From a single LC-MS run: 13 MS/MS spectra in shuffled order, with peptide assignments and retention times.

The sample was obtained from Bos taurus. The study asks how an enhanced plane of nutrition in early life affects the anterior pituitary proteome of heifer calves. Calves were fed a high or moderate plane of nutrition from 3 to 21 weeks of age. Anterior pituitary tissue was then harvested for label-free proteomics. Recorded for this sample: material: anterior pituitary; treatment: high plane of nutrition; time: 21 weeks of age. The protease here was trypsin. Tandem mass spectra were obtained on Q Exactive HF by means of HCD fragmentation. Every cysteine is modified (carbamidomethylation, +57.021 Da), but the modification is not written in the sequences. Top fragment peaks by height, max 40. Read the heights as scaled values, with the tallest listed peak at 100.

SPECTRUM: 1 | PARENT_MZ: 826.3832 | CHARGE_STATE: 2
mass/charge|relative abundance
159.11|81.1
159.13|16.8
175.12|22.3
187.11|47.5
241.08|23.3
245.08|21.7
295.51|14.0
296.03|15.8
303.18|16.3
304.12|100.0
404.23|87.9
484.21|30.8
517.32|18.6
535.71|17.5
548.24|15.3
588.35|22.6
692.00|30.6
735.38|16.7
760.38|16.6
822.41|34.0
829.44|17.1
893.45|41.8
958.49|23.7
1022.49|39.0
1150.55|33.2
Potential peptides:
1. SVEDAQEASM(ox)ALTQR (99%)
Peak annotations: 159.11 is a2 | 175.12 is y1 | 187.11 is b2 | 245.08 is internal ED | 303.18 is y2 | 404.23 is y3 | 484.21 is b5-H2O | 588.35 is y5 | 735.38 is y6 | 822.41 is y7 | 893.45 is y8 | 958.49 is y9-CH4SO | 1022.49 is y9 | 1150.55 is y10
Elution time: 33.7 minutes

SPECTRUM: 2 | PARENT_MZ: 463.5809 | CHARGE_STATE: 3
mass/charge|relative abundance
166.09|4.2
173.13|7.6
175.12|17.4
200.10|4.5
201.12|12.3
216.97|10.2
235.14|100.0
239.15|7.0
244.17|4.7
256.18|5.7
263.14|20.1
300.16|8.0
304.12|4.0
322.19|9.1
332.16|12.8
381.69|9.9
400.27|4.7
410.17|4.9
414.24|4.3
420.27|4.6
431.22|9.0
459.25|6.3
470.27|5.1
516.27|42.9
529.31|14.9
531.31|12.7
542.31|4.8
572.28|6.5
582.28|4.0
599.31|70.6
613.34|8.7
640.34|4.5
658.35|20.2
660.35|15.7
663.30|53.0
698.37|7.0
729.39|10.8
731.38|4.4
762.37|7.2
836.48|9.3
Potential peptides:
1. VRFQEAEERPK (99%)
Peak annotations: 239.15 is b2-NH3 | 244.17 is y2 | 256.18 is b2 | 400.27 is y3 | 529.31 is y4 | 531.31 is b4 | 640.34 is y5-H2O | 658.35 is y5 | 660.35 is b5 | 729.39 is y6 | 731.38 is b6
Probably mixed in: YVM(ox)GHFR, charge 2, m/z 463.22; its peaks: 175.12 is y1 | 263.14 is b2 | 410.17 is b3 | 459.25 is y3 | 516.27 is y4 | 663.30 is y5
Elution time: 14.4 minutes

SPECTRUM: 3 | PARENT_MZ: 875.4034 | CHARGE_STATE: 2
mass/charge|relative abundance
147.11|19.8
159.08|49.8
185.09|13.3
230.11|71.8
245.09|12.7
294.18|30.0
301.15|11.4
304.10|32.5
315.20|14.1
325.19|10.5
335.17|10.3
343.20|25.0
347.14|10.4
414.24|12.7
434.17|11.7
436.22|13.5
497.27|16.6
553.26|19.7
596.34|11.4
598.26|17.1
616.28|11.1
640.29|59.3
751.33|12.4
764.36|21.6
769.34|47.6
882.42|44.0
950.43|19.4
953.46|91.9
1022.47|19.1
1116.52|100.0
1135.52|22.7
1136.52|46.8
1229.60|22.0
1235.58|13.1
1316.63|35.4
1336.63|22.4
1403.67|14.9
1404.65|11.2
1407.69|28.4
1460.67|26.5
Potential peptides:
1. SAMGSSLYALESGSDFK (99%)
Peak annotations: 147.11 is y1 | 159.08 is b2 | 294.18 is y2 | 347.14 is b4 | 434.17 is b5 | 553.26 is y5 | 616.28 is b7-H2O | 640.29 is y6 | 751.33 is y7-H2O | 769.34 is y7 | 882.42 is y8 | 953.46 is y9 | 1116.52 is y10 | 1229.60 is y11 | 1316.63 is y12 | 1403.67 is y13 | 1460.67 is y14
Elution time: 67.5 minutes

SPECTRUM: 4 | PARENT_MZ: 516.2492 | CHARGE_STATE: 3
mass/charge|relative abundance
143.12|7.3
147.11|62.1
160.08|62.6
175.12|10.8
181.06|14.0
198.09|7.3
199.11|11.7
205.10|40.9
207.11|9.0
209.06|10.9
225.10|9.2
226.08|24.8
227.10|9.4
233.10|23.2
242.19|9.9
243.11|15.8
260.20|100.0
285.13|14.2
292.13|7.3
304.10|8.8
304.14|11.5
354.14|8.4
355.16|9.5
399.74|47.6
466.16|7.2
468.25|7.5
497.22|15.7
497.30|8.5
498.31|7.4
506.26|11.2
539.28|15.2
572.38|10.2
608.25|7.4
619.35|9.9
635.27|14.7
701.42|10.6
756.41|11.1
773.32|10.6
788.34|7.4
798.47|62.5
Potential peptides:
1. QNQEYQHLMDIK (99%)
Peak annotations: 147.11 is y1 | 225.10 is b2-H2O | 226.08 is b2-NH3 | 242.19 is y2-H2O | 243.11 is b2 | 260.20 is y2 | 354.14 is b3-NH3 | 497.22 is internal HLMD | 506.26 is y4 | 619.35 is y5 | 635.27 is b10-H2O 2+ | 756.41 is y6 | 773.32 is b6-H2O
Elution time: 39.5 minutes

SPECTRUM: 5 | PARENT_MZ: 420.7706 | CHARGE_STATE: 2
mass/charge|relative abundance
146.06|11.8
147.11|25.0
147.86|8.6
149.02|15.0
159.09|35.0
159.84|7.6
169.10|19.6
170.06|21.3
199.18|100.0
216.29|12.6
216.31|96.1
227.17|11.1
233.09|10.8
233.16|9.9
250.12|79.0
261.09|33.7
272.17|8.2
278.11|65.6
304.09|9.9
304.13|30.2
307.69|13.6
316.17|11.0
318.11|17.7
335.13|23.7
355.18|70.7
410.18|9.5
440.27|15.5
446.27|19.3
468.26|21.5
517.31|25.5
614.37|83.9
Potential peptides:
1. LLPAWIK (95%)
Peak annotations: 147.11 is y1 | 159.09 is W immonium | 199.18 is a2 | 227.17 is b2 | 307.69 is y5 2+ | 355.18 is internal PAW | 446.27 is y3 | 468.26 is internal LPAW | 517.31 is y4 | 614.37 is y5
Elution time: 62.2 minutes

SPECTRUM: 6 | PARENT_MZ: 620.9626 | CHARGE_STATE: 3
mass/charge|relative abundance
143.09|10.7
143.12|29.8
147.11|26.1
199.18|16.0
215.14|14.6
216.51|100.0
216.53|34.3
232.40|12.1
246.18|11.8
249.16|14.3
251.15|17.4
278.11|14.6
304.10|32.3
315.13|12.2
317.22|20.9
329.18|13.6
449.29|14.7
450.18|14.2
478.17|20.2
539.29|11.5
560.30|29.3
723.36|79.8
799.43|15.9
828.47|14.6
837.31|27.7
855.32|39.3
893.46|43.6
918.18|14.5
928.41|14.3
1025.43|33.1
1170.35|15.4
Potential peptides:
1. EDNHPFDLGLYNEAVK (99%)
Peak annotations: 147.11 is y1 | 246.18 is y2 | 278.11 is internal YN | 315.13 is internal NEA | 317.22 is y3 | 478.17 is b4-H2O | 560.30 is y5 | 723.36 is y6 | 837.31 is b7-H2O | 855.32 is b7 | 893.46 is y8 | 1025.43 is b9
Elution time: 61.8 minutes

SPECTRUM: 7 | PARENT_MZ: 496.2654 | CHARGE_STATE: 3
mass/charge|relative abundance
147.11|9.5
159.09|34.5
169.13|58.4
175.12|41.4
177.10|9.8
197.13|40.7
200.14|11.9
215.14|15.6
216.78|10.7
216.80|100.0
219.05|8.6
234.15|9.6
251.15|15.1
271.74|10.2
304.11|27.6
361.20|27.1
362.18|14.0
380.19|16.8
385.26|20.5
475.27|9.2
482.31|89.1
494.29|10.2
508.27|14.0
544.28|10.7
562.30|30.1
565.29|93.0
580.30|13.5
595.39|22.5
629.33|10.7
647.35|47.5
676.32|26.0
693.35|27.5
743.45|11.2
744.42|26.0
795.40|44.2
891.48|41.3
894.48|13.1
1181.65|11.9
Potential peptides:
1. ELHLSLTQGFWR (99%)
Peak annotations: 159.09 is W immonium | 175.12 is y1 | 215.14 is a2 | 361.20 is y2 | 362.18 is b3-H2O | 380.19 is b3 | 475.27 is b4-H2O | 508.27 is y3 | 562.30 is b5-H2O | 565.29 is y4 | 580.30 is b5 | 676.32 is y5-NH3 | 693.35 is y5
Probably mixed in: RVLYDPFLPPLR, charge 3, m/z 495.96; its peaks: 385.26 is y3 | 482.31 is y4 | 595.39 is y5 | 647.35 is b5
Elution time: 75.4 minutes

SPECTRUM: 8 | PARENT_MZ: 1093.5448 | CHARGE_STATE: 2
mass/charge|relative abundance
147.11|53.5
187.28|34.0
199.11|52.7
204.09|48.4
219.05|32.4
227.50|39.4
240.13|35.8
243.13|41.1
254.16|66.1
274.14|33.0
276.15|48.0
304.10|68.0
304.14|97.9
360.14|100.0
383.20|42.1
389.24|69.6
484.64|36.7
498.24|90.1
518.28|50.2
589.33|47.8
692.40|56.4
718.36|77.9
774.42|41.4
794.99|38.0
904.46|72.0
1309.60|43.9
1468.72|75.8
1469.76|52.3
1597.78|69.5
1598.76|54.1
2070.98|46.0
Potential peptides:
1. RPEDQELESLSAIEAELEK (99%)
Peak annotations: 147.11 is y1 | 243.13 is internal EL | 254.16 is b2 | 276.15 is y2 | 383.20 is b3 | 389.24 is y3 | 498.24 is b4 | 518.28 is y4 | 589.33 is y5 | 718.36 is y6 | 1468.72 is b13 | 1597.78 is b14
Elution time: 84.4 minutes

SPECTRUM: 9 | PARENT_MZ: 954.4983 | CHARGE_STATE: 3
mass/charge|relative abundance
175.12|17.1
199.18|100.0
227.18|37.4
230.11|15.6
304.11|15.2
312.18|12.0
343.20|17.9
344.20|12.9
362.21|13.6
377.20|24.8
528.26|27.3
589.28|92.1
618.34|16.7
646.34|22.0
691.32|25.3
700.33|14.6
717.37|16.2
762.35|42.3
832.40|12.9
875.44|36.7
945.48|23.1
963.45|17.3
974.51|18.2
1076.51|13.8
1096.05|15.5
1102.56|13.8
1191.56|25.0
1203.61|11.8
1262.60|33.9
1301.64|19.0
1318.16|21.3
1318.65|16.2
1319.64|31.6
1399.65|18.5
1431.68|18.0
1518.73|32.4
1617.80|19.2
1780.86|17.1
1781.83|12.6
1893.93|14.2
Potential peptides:
1. LITGATNPTVLYVSGGNTQVIAYSEHR (99%)
Peak annotations: 175.12 is y1 | 199.18 is a2 | 227.18 is b2 | 230.11 is internal TQ | 312.18 is y2 | 343.20 is internal ITGA | 528.26 is y4 | 691.32 is y5 | 762.35 is y6 | 875.44 is y7 | 974.51 is y8 | 1096.05 is y20 2+ | 1102.56 is y9 | 1203.61 is y10 | 1318.16 is y25 2+ | 1431.68 is y13 | 1518.73 is y14 | 1617.80 is y15 | 1780.86 is y16 | 1893.93 is y17
Probably mixed in: LFTFHADICTLPDTEK, charge 2, m/z 954.46; its peaks: 362.21 is b3 | 377.20 is y3 | 589.28 is y5 | 646.34 is b5 | 717.37 is b6 | 832.40 is b7 | 945.48 is b8 | 1262.60 is y11 | 1319.64 is b11 | 1399.65 is y12
Elution time: 67.8 minutes

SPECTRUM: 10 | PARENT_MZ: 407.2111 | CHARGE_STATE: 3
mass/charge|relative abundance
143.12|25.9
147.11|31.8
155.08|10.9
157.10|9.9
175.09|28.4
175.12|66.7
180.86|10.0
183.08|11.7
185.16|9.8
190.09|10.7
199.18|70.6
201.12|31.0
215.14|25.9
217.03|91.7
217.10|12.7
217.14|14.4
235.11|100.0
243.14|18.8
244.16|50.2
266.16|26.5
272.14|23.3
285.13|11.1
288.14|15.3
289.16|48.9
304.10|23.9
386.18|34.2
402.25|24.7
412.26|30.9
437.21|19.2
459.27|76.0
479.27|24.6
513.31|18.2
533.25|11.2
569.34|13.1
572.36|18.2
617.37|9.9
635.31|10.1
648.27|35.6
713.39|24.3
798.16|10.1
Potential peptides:
1. DFGRGDIGINR (99%)
Peak annotations: 175.12 is y1 | 235.11 is a2 | 272.14 is y2-NH3 | 289.16 is y2 | 386.18 is internal GRGD | 402.25 is y3 | 459.27 is y4 | 479.27 is y9 2+ | 533.25 is b5 | 572.36 is y5 | 648.27 is b6
Elution time: 31.2 minutes

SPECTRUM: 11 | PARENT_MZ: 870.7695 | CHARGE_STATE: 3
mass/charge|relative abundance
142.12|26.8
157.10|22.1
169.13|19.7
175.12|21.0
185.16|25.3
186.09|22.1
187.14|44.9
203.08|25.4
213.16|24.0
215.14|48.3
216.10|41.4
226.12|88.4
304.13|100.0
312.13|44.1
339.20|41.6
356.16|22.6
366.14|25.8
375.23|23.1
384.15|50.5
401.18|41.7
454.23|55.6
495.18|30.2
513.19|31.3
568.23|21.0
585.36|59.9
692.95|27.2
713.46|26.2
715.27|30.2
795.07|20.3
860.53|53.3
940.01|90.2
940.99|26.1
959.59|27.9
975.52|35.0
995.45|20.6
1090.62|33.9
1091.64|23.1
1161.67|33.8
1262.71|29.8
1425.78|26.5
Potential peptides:
1. GGTNAEMAPQIDYTAMVFKPIVEK (99%)
Peak annotations: 185.16 is internal IV-CO | 186.09 is internal NA | 203.08 is internal MA | 213.16 is internal IV | 216.10 is b3 | 226.12 is internal PQ | 312.13 is b4-H2O | 339.20 is internal PQI | 375.23 is y3 | 384.15 is b5-NH3 | 401.18 is b5 | 454.23 is internal PQID | 513.19 is b6-NH3 | 585.36 is y5 | 713.46 is y6 | 715.27 is b8-NH3 | 860.53 is y7 | 940.01 is y16 2+ | 959.59 is y8 | 975.52 is y17 2+ | 1161.67 is y10 | 1262.71 is y11 | 1425.78 is y12
Elution time: 85.4 minutes

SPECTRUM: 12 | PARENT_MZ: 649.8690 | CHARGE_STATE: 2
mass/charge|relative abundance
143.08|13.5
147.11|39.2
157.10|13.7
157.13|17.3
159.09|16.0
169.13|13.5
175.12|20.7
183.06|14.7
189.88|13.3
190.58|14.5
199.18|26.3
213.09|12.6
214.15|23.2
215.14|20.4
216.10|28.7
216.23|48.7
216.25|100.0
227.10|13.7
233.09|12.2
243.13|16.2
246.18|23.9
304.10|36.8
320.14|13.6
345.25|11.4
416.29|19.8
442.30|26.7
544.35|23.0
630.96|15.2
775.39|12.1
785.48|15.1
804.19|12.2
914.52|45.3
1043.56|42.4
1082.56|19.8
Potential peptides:
1. AAIEEQLQAVVK (99%)
Peak annotations: 143.08 is b2 | 147.11 is y1 | 246.18 is y2 | 345.25 is y3 | 416.29 is y4 | 544.35 is y5 | 785.48 is y7 | 914.52 is y8 | 1043.56 is y9
Elution time: 56.7 minutes

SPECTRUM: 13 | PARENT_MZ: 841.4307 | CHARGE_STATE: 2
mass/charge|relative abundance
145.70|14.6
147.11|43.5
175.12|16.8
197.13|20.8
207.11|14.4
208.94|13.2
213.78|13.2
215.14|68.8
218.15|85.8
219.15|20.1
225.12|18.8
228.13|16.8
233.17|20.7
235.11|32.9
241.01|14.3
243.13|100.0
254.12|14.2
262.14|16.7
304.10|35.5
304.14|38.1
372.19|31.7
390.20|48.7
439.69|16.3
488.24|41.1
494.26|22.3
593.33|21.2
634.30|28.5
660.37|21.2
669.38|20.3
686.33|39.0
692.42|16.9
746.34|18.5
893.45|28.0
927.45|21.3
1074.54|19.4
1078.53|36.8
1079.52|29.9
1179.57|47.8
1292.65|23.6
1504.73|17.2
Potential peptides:
1. ELFLTGQHYVFEAK (99%)
Peak annotations: 147.11 is y1 | 215.14 is a2 | 218.15 is y2 | 225.12 is b2-H2O | 243.13 is b2 | 372.19 is b3-H2O | 390.20 is b3 | 494.26 is y4 | 593.33 is y5 | 893.45 is y7 | 1078.53 is y9 | 1179.57 is y10 | 1292.65 is y11
Elution time: 64.5 minutes